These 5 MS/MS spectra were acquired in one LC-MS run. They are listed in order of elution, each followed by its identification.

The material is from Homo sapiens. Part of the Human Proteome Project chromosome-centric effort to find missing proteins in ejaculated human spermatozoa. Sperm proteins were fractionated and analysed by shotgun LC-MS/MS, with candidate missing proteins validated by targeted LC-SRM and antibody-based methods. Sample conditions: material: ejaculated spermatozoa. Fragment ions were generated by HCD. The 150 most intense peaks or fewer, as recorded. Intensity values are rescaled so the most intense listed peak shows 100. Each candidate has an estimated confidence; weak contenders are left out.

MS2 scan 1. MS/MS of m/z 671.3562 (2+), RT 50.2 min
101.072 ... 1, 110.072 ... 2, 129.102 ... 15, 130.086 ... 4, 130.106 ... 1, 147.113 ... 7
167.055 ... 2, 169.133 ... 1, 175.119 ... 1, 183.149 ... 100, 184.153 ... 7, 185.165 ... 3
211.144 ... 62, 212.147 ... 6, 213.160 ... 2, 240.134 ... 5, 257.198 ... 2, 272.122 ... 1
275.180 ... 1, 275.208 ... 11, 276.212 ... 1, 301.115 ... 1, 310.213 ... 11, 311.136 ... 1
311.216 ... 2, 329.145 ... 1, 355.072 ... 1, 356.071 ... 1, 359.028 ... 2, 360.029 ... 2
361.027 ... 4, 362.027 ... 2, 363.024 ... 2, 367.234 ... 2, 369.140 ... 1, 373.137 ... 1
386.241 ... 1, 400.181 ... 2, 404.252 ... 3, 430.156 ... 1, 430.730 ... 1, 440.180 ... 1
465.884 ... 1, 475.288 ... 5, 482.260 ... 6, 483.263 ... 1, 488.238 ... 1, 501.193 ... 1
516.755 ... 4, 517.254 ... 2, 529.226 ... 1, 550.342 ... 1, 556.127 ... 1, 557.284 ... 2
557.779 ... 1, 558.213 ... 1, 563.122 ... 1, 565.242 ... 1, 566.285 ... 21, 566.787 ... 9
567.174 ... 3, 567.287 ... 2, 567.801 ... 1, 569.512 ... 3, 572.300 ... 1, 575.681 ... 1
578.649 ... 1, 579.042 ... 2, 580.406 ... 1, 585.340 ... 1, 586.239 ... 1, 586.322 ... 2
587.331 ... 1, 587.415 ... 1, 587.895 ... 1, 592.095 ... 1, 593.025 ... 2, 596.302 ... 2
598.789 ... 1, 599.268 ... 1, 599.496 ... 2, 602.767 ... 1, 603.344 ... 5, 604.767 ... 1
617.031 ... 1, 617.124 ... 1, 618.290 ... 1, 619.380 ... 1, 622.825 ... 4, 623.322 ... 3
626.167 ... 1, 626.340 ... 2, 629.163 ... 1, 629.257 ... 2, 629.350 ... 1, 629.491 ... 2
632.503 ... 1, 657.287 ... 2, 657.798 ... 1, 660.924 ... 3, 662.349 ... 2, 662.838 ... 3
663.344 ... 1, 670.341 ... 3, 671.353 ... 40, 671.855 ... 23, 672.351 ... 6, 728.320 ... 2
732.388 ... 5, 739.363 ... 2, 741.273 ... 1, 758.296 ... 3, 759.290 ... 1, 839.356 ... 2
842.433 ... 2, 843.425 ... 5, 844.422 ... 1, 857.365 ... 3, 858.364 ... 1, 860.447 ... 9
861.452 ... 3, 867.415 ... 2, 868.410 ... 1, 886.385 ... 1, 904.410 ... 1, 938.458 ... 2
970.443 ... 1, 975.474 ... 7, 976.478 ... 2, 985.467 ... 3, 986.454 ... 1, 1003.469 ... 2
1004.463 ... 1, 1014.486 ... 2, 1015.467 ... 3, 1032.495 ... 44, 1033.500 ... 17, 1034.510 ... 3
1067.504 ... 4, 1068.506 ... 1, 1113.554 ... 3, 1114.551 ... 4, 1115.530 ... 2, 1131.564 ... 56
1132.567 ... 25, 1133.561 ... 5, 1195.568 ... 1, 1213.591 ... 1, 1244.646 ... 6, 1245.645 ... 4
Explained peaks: 147.113 -> y1 +K | 275.208 -> y2 +K | 404.252 -> y3 +E | 475.288 -> y4 +A | 603.344 -> y5 +Q | 732.388 -> y6 +E | 860.447 -> y7 +Q | 430.730 -> y7 2+ | 975.474 -> y8 +D | 488.238 -> y8 2+ | 1032.495 -> y9 +G | 516.755 -> y9 2+ | 1131.564 -> y10 +V | 566.285 -> y10 2+ | 1244.646 -> y11 +I | 622.825 -> y11 2+ | 211.144 -> b2 +PI | 310.213 -> b3 +V | 367.234 -> b4 +G | 482.260 -> b5 +D | 739.363 -> b7 +QE | 867.415 -> b8 +Q | 938.458 -> b9 +A | 1067.504 -> b10 +E | 129.102 -> y1-H2O | 130.086 -> y1-NH3 | 257.198 -> y2-H2O | 386.241 -> y3-H2O | 585.340 -> y5-H2O | 586.322 -> y5-NH3 | 842.433 -> y7-H2O | 843.425 -> y7-NH3 | 1014.486 -> y9-H2O | 1015.467 -> y9-NH3 | 1113.554 -> y10-H2O | 557.284 -> y10-H2O 2+ | 183.149 -> a2 | 662.349 -> parent-H2O 2+ | 662.838 -> parent-NH3 2+ | 671.353 -> parent 2+ | 185.165 -> IV-CO internal | 213.160 -> IV internal | 272.122 -> VGD internal | 301.115 -> GDQ internal | 311.136 -> EQA-H2O internal | 329.145 -> EQA internal | 373.137 -> DQE internal | 400.181 -> VGDQ internal | 430.156 -> GDQE internal | 501.193 -> DQEQ internal | 101.072 -> immonium Q | 130.106 -> y1-H2O isotope | 184.153 -> a2 isotope | 212.147 -> b2 isotope | 276.212 -> y2 isotope | 311.216 -> b3 isotope | 483.263 -> b5 isotope | 517.254 -> y9 2+ isotope | 566.787 -> y10 2+ isotope | 567.287 -> y10 2+ 2nd isotope | 623.322 -> y11 2+ isotope | 663.344 -> parent-NH3 2+ isotope | 671.855 -> parent 2+ isotope | 672.351 -> parent 2+ 2nd isotope | 844.422 -> y7-NH3 isotope | 861.452 -> y7 isotope | 976.478 -> y8 isotope | 1033.500 -> y9 isotope | 1034.510 -> y9 2nd isotope | 1068.506 -> b10 isotope | 1114.551 -> y10-H2O isotope | 1132.567 -> y10 isotope | 1133.561 -> y10 2nd isotope | 1245.645 -> y11 isotope
Leading candidate: PIVGDQEQAEKK 0.99
Chemical formula: C57H96N16O21; Precursor mass error: +3.2 ppm; Stretches of unproven order: none

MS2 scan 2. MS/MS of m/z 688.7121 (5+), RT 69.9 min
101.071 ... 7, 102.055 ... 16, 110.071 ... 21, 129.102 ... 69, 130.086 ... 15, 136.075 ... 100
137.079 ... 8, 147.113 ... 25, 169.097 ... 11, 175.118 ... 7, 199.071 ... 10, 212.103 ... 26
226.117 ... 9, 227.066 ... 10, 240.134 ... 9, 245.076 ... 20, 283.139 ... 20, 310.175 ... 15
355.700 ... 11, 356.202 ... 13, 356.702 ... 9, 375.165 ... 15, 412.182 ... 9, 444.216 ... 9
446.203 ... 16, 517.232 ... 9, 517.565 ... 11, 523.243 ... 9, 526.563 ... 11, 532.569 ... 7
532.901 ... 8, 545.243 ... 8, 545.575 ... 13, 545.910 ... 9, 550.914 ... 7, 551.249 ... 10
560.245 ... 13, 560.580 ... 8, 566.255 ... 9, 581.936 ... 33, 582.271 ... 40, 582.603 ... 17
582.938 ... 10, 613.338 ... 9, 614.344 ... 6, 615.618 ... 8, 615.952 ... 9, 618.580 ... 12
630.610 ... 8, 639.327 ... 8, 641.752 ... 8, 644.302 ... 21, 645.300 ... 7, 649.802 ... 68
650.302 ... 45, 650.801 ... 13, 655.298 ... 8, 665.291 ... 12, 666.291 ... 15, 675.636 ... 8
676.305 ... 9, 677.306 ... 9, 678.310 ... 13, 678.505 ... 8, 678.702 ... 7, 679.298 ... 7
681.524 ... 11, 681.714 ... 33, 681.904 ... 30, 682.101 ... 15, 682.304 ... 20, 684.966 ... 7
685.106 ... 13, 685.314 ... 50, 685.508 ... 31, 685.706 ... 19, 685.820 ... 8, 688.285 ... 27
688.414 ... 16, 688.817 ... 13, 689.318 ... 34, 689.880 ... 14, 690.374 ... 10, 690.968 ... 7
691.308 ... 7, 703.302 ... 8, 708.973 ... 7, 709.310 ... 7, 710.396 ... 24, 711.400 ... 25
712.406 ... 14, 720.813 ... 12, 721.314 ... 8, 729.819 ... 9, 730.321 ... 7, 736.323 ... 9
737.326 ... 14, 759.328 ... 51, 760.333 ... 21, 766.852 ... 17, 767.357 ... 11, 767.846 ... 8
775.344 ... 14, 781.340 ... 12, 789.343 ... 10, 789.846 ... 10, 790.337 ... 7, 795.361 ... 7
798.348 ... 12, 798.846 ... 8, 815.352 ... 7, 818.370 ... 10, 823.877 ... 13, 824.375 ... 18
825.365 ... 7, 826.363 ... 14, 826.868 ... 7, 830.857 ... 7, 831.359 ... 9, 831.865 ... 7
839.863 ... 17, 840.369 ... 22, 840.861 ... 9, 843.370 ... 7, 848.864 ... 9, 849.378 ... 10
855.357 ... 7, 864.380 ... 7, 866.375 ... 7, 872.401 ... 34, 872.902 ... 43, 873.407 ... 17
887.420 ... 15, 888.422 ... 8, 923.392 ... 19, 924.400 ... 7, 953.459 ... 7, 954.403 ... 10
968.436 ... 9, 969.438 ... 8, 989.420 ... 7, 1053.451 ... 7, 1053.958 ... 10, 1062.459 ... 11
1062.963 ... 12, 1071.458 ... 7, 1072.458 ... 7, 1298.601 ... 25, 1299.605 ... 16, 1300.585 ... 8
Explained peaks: 147.113 -> y1 +K | 310.175 -> y2 +Y | 644.302 -> y5 +GNY | 759.328 -> y6 +N[+0.9840] | 887.420 -> y7 +K | 444.216 -> y7 2+ | 1298.601 -> y11 | 649.802 -> y11 2+ | 685.314 -> y12 2+ +A | 766.852 -> y13 2+ +Y | 823.877 -> y14 2+ +N | 872.401 -> y15 2+ +P | 581.936 -> y15 3+ | 615.618 -> y16 3+ +T | 245.076 -> b2 +ED | 729.819 -> b12 2+ | 798.348 -> b13 2+ +H | 532.569 -> b13 3+ | 848.864 -> b14 2+ +T | 566.255 -> b14 3+ | 690.968 -> b17 3+ +PNY | 1071.458 -> b18 2+ +A | 129.102 -> y1-H2O | 130.086 -> y1-NH3 | 815.352 -> y14-NH3 2+ | 227.066 -> b2-H2O | 825.365 -> b7-H2O | 826.363 -> b7-NH3 | 954.403 -> b8-H2O | 720.813 -> b12-H2O 2+ | 789.343 -> b13-H2O 2+ | 839.863 -> b14-H2O 2+ | 1062.459 -> b18-H2O 2+ | 102.055 -> a1 | 685.106 -> parent-H2O 5+ | 169.097 -> AP internal | 212.103 -> PN internal | 240.134 -> APA internal | 283.139 -> PAN internal | 375.165 -> PNY internal | 412.182 -> PANE internal | 446.203 -> PNYA internal | 655.298 -> PANEKN[+0.9840] internal | 101.071 -> immonium Q | 110.071 -> immonium H | 136.075 -> immonium Y | 137.079 -> immonium Y isotope | 532.901 -> b13 3+ isotope | 582.271 -> y15 3+ isotope | 582.603 -> y15 3+ 2nd isotope | 582.938 -> y15 3+ 3rd isotope | 615.952 -> y16 3+ isotope | 645.300 -> y5 isotope | 650.302 -> y11 2+ isotope | 650.801 -> y11 2+ 2nd isotope | 685.820 -> y12 2+ isotope | 691.308 -> b17 3+ isotope | 721.314 -> b12-H2O 2+ isotope | 730.321 -> b12 2+ isotope | 760.333 -> y6 isotope | 767.357 -> y13 2+ isotope | 789.846 -> b13-H2O 2+ isotope | 798.846 -> b13 2+ isotope | 824.375 -> y14 2+ isotope | 840.369 -> b14-H2O 2+ isotope | 872.902 -> y15 2+ isotope | 873.407 -> y15 2+ 2nd isotope | 888.422 -> y7 isotope | 1062.963 -> b18-H2O 2+ isotope | 1299.605 -> y11 isotope
Leading candidate: EDVNKQEEKNEDHTPNYAPANEKN[+0.9840]GNYYK 0.98
Chemical formula: C146H215N41O56; Precursor mass error: +0.1 ppm; Stretches of unproven order: E1-D2, V3-D12, P19-E22, G25-Y27

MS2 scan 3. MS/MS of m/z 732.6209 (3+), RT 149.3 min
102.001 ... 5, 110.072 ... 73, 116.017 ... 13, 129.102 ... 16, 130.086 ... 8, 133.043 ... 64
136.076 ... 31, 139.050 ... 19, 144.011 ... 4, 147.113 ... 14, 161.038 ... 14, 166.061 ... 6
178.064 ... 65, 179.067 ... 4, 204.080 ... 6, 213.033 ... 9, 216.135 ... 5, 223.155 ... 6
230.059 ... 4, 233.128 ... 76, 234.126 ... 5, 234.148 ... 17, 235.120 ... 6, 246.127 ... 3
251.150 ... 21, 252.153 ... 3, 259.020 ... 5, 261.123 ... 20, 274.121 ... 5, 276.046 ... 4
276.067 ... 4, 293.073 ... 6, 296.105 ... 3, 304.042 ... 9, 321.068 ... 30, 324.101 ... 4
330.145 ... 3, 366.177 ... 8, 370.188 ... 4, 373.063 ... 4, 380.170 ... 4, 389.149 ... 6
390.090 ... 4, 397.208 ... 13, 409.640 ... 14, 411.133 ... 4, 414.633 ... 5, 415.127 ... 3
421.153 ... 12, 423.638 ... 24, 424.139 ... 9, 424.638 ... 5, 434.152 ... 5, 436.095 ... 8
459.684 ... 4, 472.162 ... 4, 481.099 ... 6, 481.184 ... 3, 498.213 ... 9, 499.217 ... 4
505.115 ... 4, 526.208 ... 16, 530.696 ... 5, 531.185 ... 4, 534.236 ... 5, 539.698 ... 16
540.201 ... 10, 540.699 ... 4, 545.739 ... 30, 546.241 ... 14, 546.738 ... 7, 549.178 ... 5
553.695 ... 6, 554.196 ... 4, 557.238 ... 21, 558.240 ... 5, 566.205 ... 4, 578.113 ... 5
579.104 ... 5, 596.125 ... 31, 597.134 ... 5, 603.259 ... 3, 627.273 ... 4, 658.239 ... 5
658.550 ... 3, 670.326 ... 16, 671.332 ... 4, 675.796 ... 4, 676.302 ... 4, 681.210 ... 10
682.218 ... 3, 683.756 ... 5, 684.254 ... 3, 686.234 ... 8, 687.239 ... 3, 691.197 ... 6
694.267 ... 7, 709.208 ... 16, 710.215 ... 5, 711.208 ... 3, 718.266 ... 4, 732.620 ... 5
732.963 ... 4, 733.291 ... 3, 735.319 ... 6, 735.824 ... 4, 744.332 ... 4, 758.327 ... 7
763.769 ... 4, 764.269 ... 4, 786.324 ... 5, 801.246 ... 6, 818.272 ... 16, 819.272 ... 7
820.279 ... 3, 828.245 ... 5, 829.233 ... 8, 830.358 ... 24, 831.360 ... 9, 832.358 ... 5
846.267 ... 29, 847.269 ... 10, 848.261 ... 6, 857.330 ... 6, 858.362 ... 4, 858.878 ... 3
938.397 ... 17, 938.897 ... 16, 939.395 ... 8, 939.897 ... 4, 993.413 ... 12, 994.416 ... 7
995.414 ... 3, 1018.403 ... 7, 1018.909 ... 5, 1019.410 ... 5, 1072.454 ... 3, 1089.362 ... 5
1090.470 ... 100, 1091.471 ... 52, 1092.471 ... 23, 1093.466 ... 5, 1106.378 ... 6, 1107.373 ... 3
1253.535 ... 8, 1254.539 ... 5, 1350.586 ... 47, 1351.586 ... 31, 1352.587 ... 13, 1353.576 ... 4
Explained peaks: 147.113 -> y1 +K | 234.148 -> y2 +S | 397.208 -> y3 +Y | 557.238 -> y4 +C[+57.0215] | 670.326 -> y5 +L | 830.358 -> y6 +C[+57.0215] | 993.413 -> y7 +Y | 1090.470 -> y8 +P | 545.739 -> y8 2+ | 1253.535 -> y9 +Y | 627.273 -> y9 2+ | 1350.586 -> y10 +P | 675.796 -> y10 2+ | 744.332 -> y11 2+ +H | 938.397 -> y14 2+ +C[+57.0215]DL | 1018.403 -> y15 2+ +C[+57.0215] | 321.068 -> b2 +C[+57.0215]C[+57.0215] | 481.099 -> b3 +C[+57.0215] | 596.125 -> b4 +D | 709.208 -> b5 +L | 846.267 -> b6 +H | 423.638 -> b6 2+ | 472.162 -> b7 2+ +P | 1106.378 -> b8 +Y | 553.695 -> b8 2+ | 683.756 -> b10 2+ +PY | 763.769 -> b11 2+ +C[+57.0215] | 129.102 -> y1-H2O | 130.086 -> y1-NH3 | 216.135 -> y2-H2O | 1072.454 -> y8-H2O | 735.319 -> y11-H2O 2+ | 578.113 -> b4-H2O | 691.197 -> b5-H2O | 414.633 -> b6-H2O 2+ | 133.043 -> a1 | 293.073 -> a2 | 818.272 -> a6 | 732.620 -> parent 3+ | 223.155 -> LH-CO internal | 233.128 -> PY-CO internal | 235.120 -> HP internal | 246.127 -> C[+57.0215]L-CO internal | 251.150 -> LH internal | 261.123 -> PY internal | 274.121 -> C[+57.0215]L internal | 276.067 -> C[+57.0215]D internal | 296.105 -> YC[+57.0215]-CO internal | 324.101 -> YC[+57.0215] internal | 366.177 -> DLH internal | 389.149 -> C[+57.0215]DL internal | 411.133 -> C[+57.0215]YS internal | 421.153 -> PYC[+57.0215] internal | 434.152 -> C[+57.0215]LC[+57.0215] internal | 436.095 -> C[+57.0215]C[+57.0215]D internal | 526.208 -> C[+57.0215]DLH internal | 534.236 -> PYC[+57.0215]L internal | 549.178 -> C[+57.0215]C[+57.0215]DL internal | 694.267 -> PYC[+57.0215]LC[+57.0215] internal | 857.330 -> PYC[+57.0215]LC[+57.0215]Y internal | 110.072 -> immonium H | 136.076 -> immonium Y | 252.153 -> LH internal isotope | 424.139 -> b6 2+ isotope | 424.638 -> b6 2+ 2nd isotope | 546.241 -> y8 2+ isotope | 546.738 -> y8 2+ 2nd isotope | 554.196 -> b8 2+ isotope | 558.240 -> y4 isotope | 671.332 -> y5 isotope | 676.302 -> y10 2+ isotope | 684.254 -> b10 2+ isotope | 710.215 -> b5 isotope | 735.824 -> y11-H2O 2+ isotope | 764.269 -> b11 2+ isotope | 819.272 -> a6 isotope | 820.279 -> a6 2nd isotope | 831.360 -> y6 isotope | 832.358 -> y6 2nd isotope | 847.269 -> b6 isotope | 938.897 -> y14 2+ isotope | 939.395 -> y14 2+ 2nd isotope | 939.897 -> y14 2+ 3rd isotope | 994.416 -> y7 isotope | 995.414 -> y7 2nd isotope | 1018.909 -> y15 2+ isotope | 1019.410 -> y15 2+ 2nd isotope | 1091.471 -> y8 isotope | 1092.471 -> y8 2nd isotope | 1093.466 -> y8 3rd isotope | 1107.373 -> b8 isotope | 1254.539 -> y9 isotope | 1351.586 -> y10 isotope | 1352.587 -> y10 2nd isotope
Leading candidate: C[+57.0215]C[+57.0215]C[+57.0215]DLHPYPYC[+57.0215]LC[+57.0215]YSK 0.99
Chemical formula: C93H134N24O28S5; Precursor mass error: +0.3 ppm; Stretches of unproven order: none

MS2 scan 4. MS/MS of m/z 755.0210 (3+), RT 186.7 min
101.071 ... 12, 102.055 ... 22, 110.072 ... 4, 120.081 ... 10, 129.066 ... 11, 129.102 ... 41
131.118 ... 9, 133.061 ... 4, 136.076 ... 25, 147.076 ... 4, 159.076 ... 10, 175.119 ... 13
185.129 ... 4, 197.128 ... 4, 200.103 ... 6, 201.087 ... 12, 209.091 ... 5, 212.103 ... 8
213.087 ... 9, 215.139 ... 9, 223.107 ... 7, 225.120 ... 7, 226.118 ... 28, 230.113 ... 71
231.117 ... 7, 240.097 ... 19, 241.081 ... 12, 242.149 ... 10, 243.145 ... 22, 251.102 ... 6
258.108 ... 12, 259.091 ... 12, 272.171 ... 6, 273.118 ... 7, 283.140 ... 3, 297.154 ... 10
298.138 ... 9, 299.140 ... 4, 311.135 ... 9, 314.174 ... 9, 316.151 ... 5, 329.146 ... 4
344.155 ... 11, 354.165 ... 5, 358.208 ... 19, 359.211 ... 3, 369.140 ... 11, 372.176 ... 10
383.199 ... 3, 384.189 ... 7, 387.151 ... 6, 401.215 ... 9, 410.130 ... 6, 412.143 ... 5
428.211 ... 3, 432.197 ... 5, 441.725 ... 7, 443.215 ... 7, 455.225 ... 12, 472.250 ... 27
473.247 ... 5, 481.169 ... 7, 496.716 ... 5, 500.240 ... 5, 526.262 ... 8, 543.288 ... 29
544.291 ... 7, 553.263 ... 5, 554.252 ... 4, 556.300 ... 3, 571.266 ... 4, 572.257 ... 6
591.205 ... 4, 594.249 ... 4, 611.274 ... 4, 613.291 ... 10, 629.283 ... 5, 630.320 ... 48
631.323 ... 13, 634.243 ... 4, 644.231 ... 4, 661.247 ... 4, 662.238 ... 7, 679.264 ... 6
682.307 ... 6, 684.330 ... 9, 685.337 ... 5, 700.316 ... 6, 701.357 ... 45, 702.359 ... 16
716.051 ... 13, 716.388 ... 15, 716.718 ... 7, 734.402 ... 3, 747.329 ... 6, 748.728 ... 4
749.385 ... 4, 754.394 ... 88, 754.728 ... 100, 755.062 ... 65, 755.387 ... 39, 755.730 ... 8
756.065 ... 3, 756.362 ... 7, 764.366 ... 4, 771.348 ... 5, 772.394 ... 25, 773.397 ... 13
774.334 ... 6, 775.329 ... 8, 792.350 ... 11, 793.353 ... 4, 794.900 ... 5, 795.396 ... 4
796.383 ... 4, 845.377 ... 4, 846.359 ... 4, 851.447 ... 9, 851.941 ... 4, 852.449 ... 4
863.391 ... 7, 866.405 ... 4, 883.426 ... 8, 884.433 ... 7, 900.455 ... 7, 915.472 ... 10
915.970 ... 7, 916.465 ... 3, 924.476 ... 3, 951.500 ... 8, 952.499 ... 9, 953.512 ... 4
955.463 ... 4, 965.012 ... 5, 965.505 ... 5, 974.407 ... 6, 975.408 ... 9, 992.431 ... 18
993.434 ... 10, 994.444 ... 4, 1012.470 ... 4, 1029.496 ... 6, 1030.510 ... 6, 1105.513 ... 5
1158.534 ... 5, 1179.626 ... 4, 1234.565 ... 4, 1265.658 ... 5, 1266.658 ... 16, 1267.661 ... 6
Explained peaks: 133.061 -> y1 +N | 230.113 -> y2 +P | 358.208 -> y3 +K | 472.250 -> y4 +N | 543.288 -> y5 +A | 630.320 -> y6 +S | 701.357 -> y7 +A | 772.394 -> y8 +A | 900.455 -> y9 +Q | 1029.496 -> y10 +E | 1158.534 -> y11 +E | 251.102 -> b2 +YS | 679.264 -> b7 | 792.350 -> b8 +L | 863.391 -> b9 +A | 992.431 -> b10 +E | 1105.513 -> b11 +L | 1234.565 -> b12 +E | 212.103 -> y2-H2O | 213.087 -> y2-NH3 | 455.225 -> y4-NH3 | 526.262 -> y5-NH3 | 613.291 -> y6-NH3 | 684.330 -> y7-NH3 | 883.426 -> y9-NH3 | 441.725 -> y9-H2O 2+ | 1012.470 -> y10-NH3 | 591.205 -> b6-NH3 | 662.238 -> b7-NH3 | 774.334 -> b8-H2O | 775.329 -> b8-NH3 | 845.377 -> b9-H2O | 846.359 -> b9-NH3 | 975.408 -> b10-NH3 | 223.107 -> a2 | 129.066 -> GA internal | 159.076 -> AS internal | 185.129 -> AL internal | 200.103 -> QA internal | 201.087 -> AE internal | 240.097 -> EQ-H2O internal | 241.081 -> EE-H2O internal | 243.145 -> NK internal | 258.108 -> EQ internal | 259.091 -> EE internal | 273.118 -> SAN internal | 311.135 -> EQA-H2O internal | 329.146 -> EQA internal | 344.155 -> ASAN internal | 354.165 -> ELE-H2O internal | 369.140 -> EEQ-H2O internal | 372.176 -> ELE internal | 387.151 -> EEQ internal | 401.215 -> SANK internal | 443.215 -> AELE internal | 101.071 -> immonium Q | 102.055 -> immonium E | 136.076 -> immonium Y | 231.117 -> y2 isotope | 359.211 -> y3 isotope | 544.291 -> y5 isotope | 631.323 -> y6 isotope | 685.337 -> y7-NH3 isotope | 702.359 -> y7 isotope | 773.397 -> y8 isotope | 793.353 -> b8 isotope | 884.433 -> y9-NH3 isotope | 993.434 -> b10 isotope | 994.444 -> b10 2nd isotope
Leading candidate: YSNDGAALAELEEQAASANKPN 0.99
Chemical formula: C94H147N27O38; Precursor mass error: +0.5 ppm; Stretches of unproven order: Y1-S2, N3-A7

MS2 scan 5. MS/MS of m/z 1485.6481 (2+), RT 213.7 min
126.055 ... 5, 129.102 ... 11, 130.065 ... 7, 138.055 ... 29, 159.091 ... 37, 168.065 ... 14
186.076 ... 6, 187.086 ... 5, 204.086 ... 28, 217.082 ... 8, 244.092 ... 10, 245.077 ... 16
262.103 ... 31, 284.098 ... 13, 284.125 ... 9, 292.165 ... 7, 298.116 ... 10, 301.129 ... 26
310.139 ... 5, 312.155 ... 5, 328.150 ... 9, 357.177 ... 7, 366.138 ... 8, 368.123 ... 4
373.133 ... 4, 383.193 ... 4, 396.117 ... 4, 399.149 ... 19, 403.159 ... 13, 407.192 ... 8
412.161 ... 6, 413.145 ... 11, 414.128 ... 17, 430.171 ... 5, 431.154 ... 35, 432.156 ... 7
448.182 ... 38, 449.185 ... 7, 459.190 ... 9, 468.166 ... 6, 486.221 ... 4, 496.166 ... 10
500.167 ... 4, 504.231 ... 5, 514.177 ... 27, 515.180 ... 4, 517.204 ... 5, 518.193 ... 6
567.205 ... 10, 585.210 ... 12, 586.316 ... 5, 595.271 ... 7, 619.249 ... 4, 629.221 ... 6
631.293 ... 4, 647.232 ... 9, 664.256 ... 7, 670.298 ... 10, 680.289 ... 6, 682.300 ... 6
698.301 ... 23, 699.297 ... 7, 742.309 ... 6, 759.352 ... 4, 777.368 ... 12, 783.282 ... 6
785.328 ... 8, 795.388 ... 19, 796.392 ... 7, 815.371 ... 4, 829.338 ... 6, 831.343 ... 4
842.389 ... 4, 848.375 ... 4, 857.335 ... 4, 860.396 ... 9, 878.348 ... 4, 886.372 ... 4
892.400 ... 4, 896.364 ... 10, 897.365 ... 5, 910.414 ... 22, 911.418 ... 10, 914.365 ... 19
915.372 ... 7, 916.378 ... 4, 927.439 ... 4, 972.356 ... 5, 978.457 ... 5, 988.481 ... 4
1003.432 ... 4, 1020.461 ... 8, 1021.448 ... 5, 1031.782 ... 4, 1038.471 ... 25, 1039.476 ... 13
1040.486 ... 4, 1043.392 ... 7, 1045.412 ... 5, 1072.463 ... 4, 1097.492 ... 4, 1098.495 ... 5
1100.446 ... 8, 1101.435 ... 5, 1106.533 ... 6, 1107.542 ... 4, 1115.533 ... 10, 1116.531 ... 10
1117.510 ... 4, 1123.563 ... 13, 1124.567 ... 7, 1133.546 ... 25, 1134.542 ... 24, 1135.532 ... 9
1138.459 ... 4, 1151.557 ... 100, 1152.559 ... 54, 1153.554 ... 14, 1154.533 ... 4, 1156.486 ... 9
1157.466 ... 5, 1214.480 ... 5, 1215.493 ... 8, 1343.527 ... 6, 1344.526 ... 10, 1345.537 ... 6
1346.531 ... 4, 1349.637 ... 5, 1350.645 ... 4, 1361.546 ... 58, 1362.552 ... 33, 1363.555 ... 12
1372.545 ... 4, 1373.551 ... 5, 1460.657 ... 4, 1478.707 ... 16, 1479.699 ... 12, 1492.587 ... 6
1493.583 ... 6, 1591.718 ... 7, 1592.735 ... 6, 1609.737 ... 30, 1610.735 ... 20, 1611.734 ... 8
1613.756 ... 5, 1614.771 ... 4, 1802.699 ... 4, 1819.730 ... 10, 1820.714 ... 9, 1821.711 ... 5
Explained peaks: 262.103 -> y2 +NE | 448.182 -> y3 +W | 664.256 -> y5 +SE | 848.375 -> y7 +AL | 1361.546 -> y12 | 1492.587 -> y13 +M | 1819.730 -> y16 +PTE | 292.165 -> b2 +YK | 407.192 -> b3 +D | 595.271 -> b5 +ST | 682.300 -> b6 +S | 795.388 -> b7 +L | 910.414 -> b8 +D | 1038.471 -> b9 +Q | 1151.557 -> b10 +L | 1478.707 -> b13 +PTE | 1609.737 -> b14 +M | 244.092 -> y2-H2O | 245.077 -> y2-NH3 | 430.171 -> y3-H2O | 431.154 -> y3-NH3 | 647.232 -> y5-NH3 | 831.343 -> y7-NH3 | 1343.527 -> y12-H2O | 1344.526 -> y12-NH3 | 1802.699 -> y16-NH3 | 892.400 -> b8-H2O | 1020.461 -> b9-H2O | 1021.448 -> b9-NH3 | 1133.546 -> b10-H2O | 1591.718 -> b14-H2O | 1123.563 -> a10 | 217.082 -> SE internal | 284.125 -> PGE internal | 301.129 -> WN internal | 310.139 -> PTE-H2O internal | 328.150 -> PTE internal | 357.177 -> LDQ internal | 399.149 -> PGED internal | 403.159 -> SEW internal | 459.190 -> PTEM internal | 514.177 -> PGEDD internal | 517.204 -> SEWN internal | 585.210 -> PGEDDA internal | 159.091 -> immonium W | 432.156 -> y3-NH3 isotope | 449.185 -> y3 isotope | 515.180 -> PGEDD internal isotope | 796.392 -> b7 isotope | 911.418 -> b8 isotope | 1039.476 -> b9 isotope | 1040.486 -> b9 2nd isotope | 1124.567 -> a10 isotope | 1134.542 -> b10-H2O isotope | 1152.559 -> b10 isotope | 1153.554 -> b10 2nd isotope | 1345.537 -> y12-NH3 isotope | 1346.531 -> y12-NH3 2nd isotope | 1362.552 -> y12 isotope | 1363.555 -> y12 2nd isotope | 1479.699 -> b13 isotope | 1493.583 -> y13 isotope | 1592.735 -> b14-H2O isotope | 1610.735 -> b14 isotope | 1611.734 -> b14 2nd isotope
Leading candidate: YKDSTSLDQLPTEMPGEDDALSEWNE 0.99
Chemical formula: C126H188N30O51S; Precursor mass error: +1.9 ppm; Stretches of unproven order: Y1-K2, S4-T5, P11-E13, P15-D19, A20-L21, S22-E23, N25-E26